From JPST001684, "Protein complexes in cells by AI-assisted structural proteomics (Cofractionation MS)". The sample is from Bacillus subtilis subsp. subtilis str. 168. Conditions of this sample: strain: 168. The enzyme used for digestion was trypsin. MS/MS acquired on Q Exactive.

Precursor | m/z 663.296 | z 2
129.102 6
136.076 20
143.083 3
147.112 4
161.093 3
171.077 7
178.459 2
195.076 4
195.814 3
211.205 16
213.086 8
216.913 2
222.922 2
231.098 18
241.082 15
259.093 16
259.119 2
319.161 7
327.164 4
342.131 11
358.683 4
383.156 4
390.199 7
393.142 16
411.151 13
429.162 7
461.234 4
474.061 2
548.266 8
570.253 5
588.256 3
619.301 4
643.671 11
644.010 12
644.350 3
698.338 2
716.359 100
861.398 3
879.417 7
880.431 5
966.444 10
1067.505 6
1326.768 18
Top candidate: EETSYPASAAGDK
Confidence: 0.99
Modified residues: none
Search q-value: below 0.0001
From protein: Lipoamide acyltransferase component of branched-chain alpha-keto acid dehydrogenase complex (bfmBB, P37942)
Species: Bacillus subtilis
Observed mass: 1324.577 Da
Interpreted peaks:
716.359  y8
136.076  immonium Y
231.098  a2
259.093  b2
241.082  b2-H2O
342.131  b3-H2O
966.444  y10
548.266  y6
390.199  y4
319.161  y3
429.162  b4-H2O
879.417  y9
129.102  y1-H2O
1067.505  y11
619.301  y7
358.683  y8++
461.234  y5
327.164  internal PASA
147.112  y1
861.398  y9-H2O
143.083  internal AA
698.338  y8-H2O